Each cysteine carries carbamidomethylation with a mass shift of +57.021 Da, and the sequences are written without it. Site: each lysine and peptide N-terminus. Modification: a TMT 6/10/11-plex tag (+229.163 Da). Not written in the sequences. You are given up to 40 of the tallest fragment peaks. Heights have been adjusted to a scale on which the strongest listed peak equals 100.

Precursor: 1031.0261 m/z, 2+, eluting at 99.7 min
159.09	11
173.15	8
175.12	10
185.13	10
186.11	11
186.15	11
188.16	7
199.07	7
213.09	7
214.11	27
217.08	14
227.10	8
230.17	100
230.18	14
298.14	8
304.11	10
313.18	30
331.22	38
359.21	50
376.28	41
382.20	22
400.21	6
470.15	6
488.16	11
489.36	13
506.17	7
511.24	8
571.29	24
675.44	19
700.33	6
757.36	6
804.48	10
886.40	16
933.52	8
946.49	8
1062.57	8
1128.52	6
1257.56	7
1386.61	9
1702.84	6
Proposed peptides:
1. EPDEGELEEEWLK (99%)
Modifications: only the fixed ones
Chemical formula: C86[13C]8H143N17[15N]2O32
Monoisotopic mass: 2060.0356 Da
Precursor mass error: +1.0 ppm
Intensity explained: 62%
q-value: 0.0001
Order not fixed by the main ion series: P2-D3
Peaks accounted for: 376.28: y(1)+ | 489.36: y(2)+ | 675.44: y(3)+ | 804.48: y(4)+ | 933.52: y(5)+ | 1062.57: y(6)+ | 1702.84: y(12)+ | 359.21: b(1)+ | 571.29: b(3)+ | 700.33: b(4)+ | 757.36: b(5)+ | 886.40: b(6)+ | 1128.52: b(8)+ | 1257.56: b(9)+ | 1386.61: b(10)+ | 331.22: a(1)+ | 213.09: internal PD | 159.09: imm. W | 230.17: tag ion

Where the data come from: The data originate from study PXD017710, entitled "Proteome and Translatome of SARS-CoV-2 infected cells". The sample is from Homo sapiens. Human cells were infected with SARS-CoV-2 and their proteome and translatome were profiled at 2, 6, 10 and 24 hours after infection. Samples were multiplexed with TMT labelling, with a bridge channel of control sample, and the pooled multiplex was fractionated by high-pH reversed-phase chromatography. Sample conditions: run type: fraction series; material: cells; fraction: 1. Digested with trypsin. Peptides were fragmented with HCD and the spectra were recorded on Q Exactive HF.